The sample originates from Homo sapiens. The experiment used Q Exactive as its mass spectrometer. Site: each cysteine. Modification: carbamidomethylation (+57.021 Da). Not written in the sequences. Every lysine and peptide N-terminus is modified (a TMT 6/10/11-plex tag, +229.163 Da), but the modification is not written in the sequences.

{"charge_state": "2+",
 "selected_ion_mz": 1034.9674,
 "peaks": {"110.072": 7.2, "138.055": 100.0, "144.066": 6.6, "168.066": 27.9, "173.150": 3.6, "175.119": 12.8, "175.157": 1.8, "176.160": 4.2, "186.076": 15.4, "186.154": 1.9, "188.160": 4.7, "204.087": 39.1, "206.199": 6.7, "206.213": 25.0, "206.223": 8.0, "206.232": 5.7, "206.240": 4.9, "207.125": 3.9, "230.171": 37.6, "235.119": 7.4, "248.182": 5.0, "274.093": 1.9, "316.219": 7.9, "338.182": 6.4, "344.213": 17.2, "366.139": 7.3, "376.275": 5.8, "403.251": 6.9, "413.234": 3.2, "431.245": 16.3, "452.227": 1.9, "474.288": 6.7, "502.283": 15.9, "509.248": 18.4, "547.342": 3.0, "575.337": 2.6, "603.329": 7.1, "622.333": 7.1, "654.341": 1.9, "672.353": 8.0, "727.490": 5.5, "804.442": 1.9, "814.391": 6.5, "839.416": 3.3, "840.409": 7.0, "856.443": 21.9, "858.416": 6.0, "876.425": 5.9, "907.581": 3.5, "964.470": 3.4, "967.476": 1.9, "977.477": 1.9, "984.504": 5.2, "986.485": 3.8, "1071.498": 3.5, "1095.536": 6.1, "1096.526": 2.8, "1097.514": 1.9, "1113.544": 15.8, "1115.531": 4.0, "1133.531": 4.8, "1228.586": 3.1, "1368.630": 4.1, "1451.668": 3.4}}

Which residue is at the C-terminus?
R, that is, arginine.

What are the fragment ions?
{"y1": 175.119, "y2": 338.182, "y3": 452.227, "y4": 509.248, "y5": 622.333, "y7": 856.443, "y8": 984.504, "y9": 1113.544, "b1": 344.213, "b2": 431.245, "b3": 502.283, "b4": 603.329, "y7-NH3": 839.416, "y8-NH3": 967.476, "y9-H2O": 1095.536, "y9-NH3": 1096.526, "y12-H3PO4": 1368.630, "b2-H2O": 413.234, "b5-H3PO4": 672.353, "b7-H3PO4": 858.416, "a1": 316.219, "a2": 403.251, "a3": 474.288, "a4": 575.337, "H immonium": 110.072, "tag ion": 230.171, "y9-NH3 isotope": 1097.514}

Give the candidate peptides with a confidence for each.
NSATS[Phospho]ADEQPHIGNYR
ID confidence: secure, 98%